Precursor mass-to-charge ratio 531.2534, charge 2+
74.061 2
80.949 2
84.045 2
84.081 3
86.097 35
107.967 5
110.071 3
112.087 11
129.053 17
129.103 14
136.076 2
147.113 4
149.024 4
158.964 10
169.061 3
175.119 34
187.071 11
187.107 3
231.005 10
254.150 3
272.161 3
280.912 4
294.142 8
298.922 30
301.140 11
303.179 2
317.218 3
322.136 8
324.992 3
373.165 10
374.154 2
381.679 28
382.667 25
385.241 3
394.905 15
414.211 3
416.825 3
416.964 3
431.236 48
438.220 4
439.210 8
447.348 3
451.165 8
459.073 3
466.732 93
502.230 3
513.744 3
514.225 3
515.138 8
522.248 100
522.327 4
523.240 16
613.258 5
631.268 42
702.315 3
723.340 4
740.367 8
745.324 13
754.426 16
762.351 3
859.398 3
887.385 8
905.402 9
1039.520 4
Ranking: not identified
Observed mass: 1060.492 Da

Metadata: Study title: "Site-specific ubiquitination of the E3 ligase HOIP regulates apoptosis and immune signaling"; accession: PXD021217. This one is from Homo sapiens. Experimental condition: strain: HEK293T; material: cells; extract: GST-linear TUBE pulldown, in-gel tryptic digest. Proteins were subjected to digestion with trypsin. The fragmentation method was HCD, and the measurements were made on Q Exactive.